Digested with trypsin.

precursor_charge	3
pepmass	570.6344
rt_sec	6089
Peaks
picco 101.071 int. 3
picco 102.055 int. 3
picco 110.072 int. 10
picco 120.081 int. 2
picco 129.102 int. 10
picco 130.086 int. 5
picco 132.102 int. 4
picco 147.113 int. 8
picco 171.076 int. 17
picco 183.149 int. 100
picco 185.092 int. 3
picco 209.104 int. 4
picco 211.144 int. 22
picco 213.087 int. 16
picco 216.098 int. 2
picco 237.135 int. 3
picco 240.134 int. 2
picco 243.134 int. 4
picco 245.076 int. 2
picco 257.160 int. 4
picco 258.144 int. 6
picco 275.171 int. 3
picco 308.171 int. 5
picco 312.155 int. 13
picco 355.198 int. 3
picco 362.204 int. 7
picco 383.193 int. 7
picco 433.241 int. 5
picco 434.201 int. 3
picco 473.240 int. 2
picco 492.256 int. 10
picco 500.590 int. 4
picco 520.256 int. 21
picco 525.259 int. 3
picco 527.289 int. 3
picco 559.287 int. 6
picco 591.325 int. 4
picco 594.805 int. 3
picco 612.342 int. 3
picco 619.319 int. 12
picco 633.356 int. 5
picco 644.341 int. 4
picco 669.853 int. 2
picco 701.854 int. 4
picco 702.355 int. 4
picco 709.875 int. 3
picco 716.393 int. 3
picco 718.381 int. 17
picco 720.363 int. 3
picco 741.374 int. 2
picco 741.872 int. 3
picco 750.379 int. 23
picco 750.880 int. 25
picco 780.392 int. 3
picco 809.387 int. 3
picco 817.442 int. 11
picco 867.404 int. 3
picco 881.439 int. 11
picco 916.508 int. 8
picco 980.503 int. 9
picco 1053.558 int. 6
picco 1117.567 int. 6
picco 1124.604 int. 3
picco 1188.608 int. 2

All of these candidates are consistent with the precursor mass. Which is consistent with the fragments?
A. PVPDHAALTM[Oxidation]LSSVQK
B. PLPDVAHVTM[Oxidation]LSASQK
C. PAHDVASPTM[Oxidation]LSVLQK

The answer is B, PLPDVAHVTM[Oxidation]LSASQK.

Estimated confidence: 0.99
Ion assignments: 147.11 y1 +K | 275.17 y2 +Q | 362.20 y3 +S | 433.24 y4 +A | 633.36 y6 +LS | 780.39 y7 +M[Oxidation] | 881.44 y8 +T | 980.50 y9 +V | 1117.57 y10 +H | 559.29 y10 2+ | 1188.61 y11 +A | 594.81 y11 2+ | 644.34 y12 2+ +V | 701.85 y13 2+ +D | 750.38 y14 2+ +P | 500.59 y14 3+ | 211.14 b2 +PL | 129.10 y1-H2O | 130.09 y1-NH3 | 257.16 y2-H2O | 258.14 y2-NH3 | 716.39 y7-CH4SO | 817.44 y8-CH4SO | 916.51 y9-CH4SO | 527.29 y10-CH4SO 2+ | 1124.60 y11-CH4SO | 612.34 y12-CH4SO 2+ | 669.85 y13-CH4SO 2+ | 718.38 y14-CH4SO 2+ | 741.37 y14-H2O 2+ | 741.87 y14-NH3 2+ | 183.15 a2 | 185.09 internal PD-CO | 209.10 internal AH | 213.09 internal PD | 216.10 internal SQ | 237.14 internal HV | 308.17 internal VAH | 312.16 internal PDV | 383.19 internal PDVA | 619.32 internal PDVAHV | 101.07 imm(Q) | 110.07 imm(H) | 702.36 y13 2+ isotope | 750.88 y14 2+ isotope